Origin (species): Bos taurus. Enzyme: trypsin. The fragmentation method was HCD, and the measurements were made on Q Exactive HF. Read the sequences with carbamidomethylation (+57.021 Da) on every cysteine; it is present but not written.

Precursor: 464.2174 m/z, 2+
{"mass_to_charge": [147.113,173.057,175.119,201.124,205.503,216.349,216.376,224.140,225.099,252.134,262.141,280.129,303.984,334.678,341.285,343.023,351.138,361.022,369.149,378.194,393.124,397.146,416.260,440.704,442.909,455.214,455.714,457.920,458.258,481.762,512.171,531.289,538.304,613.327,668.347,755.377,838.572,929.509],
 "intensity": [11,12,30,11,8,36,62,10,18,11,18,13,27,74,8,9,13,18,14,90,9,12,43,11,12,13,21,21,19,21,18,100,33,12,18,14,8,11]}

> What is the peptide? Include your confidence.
{"GDSHDLQR": "99%"}

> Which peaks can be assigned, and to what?
173.057 [b2], 175.119 [y1], 225.099 [internal SH], 334.678 [y5 2+], 369.149 [a4], 378.194 [y6 2+], 397.146 [b4], 416.260 [y3], 455.214 [precursor-H2O 2+], 512.171 [b5], 531.289 [y4], 668.347 [y5], 755.377 [y6]

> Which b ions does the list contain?
b2, b4 and b5.

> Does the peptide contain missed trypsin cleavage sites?
Zero missed sites.

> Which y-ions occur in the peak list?
y1, y3, y4, y5 and y6.